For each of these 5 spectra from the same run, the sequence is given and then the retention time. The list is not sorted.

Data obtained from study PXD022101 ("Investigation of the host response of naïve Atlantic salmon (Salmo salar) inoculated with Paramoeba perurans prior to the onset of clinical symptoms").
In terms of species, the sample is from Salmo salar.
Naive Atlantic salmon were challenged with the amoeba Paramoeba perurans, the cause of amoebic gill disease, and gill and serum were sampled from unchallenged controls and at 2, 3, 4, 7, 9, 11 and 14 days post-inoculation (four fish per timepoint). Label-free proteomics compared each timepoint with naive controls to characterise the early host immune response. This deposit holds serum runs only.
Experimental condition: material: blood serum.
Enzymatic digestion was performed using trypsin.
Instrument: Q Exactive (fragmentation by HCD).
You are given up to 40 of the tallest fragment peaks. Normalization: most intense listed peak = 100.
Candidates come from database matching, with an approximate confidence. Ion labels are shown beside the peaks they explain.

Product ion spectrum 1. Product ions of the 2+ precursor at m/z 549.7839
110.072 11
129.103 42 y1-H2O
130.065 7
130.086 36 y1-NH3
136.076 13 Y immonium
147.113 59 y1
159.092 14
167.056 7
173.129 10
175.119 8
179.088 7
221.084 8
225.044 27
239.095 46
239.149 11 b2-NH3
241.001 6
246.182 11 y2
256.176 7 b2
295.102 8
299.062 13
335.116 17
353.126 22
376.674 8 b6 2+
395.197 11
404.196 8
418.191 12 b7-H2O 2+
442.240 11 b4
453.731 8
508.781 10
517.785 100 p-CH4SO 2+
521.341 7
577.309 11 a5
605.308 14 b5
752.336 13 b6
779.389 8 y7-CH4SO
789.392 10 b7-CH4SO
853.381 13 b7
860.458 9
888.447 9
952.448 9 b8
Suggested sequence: VRGEYM[Oxidation]TVK [confident]
Eluted at 11.0 min

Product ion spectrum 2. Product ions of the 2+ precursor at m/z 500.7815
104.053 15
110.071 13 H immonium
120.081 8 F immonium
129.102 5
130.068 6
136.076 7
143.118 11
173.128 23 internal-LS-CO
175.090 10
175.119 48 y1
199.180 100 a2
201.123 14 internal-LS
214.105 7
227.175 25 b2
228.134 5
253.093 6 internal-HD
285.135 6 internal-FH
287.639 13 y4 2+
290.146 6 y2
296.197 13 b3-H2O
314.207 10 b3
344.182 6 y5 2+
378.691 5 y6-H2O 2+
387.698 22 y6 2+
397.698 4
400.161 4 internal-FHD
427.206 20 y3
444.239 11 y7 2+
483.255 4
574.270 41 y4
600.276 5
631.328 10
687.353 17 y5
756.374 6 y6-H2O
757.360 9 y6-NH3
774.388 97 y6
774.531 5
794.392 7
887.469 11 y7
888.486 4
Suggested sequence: LLSLFHDR [confident]
Eluted at 33.4 min

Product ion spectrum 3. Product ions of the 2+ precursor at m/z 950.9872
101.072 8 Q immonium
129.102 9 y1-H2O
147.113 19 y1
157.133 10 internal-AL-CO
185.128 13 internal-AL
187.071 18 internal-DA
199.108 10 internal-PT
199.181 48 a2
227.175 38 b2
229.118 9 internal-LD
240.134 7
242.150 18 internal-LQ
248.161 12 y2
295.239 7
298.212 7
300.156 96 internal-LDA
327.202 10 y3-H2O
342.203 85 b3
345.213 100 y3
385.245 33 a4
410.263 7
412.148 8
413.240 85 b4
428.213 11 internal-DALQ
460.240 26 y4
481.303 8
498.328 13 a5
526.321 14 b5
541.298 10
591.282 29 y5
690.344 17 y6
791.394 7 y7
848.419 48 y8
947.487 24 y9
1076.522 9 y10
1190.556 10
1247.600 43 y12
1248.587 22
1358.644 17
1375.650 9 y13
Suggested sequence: ILDALQGNEVGTVMDPTK [confident]
Eluted at 41.0 min

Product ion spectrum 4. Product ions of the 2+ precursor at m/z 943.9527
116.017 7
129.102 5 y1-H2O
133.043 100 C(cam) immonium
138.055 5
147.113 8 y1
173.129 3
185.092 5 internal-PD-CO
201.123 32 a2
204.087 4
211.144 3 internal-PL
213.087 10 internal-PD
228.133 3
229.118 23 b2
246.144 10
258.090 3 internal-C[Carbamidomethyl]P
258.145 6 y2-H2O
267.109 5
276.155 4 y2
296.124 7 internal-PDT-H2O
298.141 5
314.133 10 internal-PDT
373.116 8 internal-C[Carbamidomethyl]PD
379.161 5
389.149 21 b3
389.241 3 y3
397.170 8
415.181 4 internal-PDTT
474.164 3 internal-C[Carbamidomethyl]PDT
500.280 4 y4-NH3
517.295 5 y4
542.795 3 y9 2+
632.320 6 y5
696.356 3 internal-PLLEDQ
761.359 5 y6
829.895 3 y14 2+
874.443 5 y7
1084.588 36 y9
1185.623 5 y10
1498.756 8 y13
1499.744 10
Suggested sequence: DLC[Carbamidomethyl]PDTTPLLEDQIEK [confident]
Eluted at 41.2 min

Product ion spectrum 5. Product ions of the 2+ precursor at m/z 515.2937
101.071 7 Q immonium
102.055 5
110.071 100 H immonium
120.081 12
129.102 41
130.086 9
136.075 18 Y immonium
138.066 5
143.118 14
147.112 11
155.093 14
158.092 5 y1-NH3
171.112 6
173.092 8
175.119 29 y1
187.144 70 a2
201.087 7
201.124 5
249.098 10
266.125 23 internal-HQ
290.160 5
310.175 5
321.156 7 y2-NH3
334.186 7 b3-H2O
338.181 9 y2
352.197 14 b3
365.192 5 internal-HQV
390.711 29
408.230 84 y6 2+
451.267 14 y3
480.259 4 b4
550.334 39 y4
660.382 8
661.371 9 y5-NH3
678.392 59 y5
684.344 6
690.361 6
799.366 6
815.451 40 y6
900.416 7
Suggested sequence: TIHQVLYR [confident]
Eluted at 19.3 min